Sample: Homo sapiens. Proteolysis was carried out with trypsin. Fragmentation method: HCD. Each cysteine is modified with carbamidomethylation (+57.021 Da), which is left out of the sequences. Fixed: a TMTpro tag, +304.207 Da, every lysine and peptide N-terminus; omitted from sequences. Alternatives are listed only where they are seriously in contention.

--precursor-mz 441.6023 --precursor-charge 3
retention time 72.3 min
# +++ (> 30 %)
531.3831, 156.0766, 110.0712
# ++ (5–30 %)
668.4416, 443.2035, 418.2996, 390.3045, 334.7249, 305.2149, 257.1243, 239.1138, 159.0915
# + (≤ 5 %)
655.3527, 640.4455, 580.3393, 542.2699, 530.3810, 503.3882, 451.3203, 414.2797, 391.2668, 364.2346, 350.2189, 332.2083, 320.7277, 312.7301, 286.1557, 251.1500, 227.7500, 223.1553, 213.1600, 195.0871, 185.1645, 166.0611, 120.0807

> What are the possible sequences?
1. LLHLVWTH	99%

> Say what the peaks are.
m/z 110.0712: imm. H
m/z 156.0766: y1
m/z 159.0915: imm. W
m/z 185.1645: internal LV-CO
m/z 213.1600: internal LV
m/z 223.1553: internal LH-CO
m/z 239.1138: y2-H2O
m/z 251.1500: internal LH
m/z 257.1243: y2
m/z 286.1557: internal VW
m/z 305.2149: intact tag
m/z 334.7249: b3++
m/z 350.2189: internal HLV
m/z 364.2346: internal LHL
m/z 390.3045: a1
m/z 391.2668: b4++
m/z 418.2996: b1
m/z 443.2035: y3
m/z 503.3882: a2
m/z 531.3831: b2
m/z 542.2699: y4
m/z 640.4455: a3
m/z 655.3527: y5
m/z 668.4416: b3

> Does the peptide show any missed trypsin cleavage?
There are none.

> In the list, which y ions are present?
y1, y2, y3, y4 and y5.

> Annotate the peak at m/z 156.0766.
At m/z 156.0766 the ion is y1, which denotes the last residue (H), charge 1+.